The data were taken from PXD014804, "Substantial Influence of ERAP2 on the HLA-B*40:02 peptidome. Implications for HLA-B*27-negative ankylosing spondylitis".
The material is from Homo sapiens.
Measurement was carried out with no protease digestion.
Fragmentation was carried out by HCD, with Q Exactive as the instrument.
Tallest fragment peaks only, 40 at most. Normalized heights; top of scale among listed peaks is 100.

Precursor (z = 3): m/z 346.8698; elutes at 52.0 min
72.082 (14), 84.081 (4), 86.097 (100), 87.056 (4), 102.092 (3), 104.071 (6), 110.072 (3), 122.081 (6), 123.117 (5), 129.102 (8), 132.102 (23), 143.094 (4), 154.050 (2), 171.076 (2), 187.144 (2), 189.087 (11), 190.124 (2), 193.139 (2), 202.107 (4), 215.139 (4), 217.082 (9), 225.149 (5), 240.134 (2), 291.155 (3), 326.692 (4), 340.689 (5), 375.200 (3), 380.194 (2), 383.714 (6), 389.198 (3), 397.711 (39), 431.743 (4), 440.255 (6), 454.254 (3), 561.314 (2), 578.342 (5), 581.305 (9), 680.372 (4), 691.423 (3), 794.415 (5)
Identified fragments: 132.102 is y1; 217.082 is b2; 581.305 is b5; 291.155 is b5^2+; 680.372 is b6; 340.689 is b6^2+; 794.415 is b7; 397.711 is b7^2+; 454.254 is b8^2+; 389.198 is b7-NH3^2+; 189.087 is a2; 72.082 is immonium V; 84.081 is immonium K-NH3; 86.097 is immonium L/I; 87.056 is immonium N; 110.072 is immonium H
Suggested sequence: SEKVHVNLL
Reliability: confident, 99%
Also possible: nothing close
PTMs: none
Theoretical neutral mass: 1037.5869 Da
Intensity explained: 72%
Cleavages seen: 5 of 8
Neutral mass: 1037.588 Da
Order not fixed by the main ion series: S1-E2, K3-H5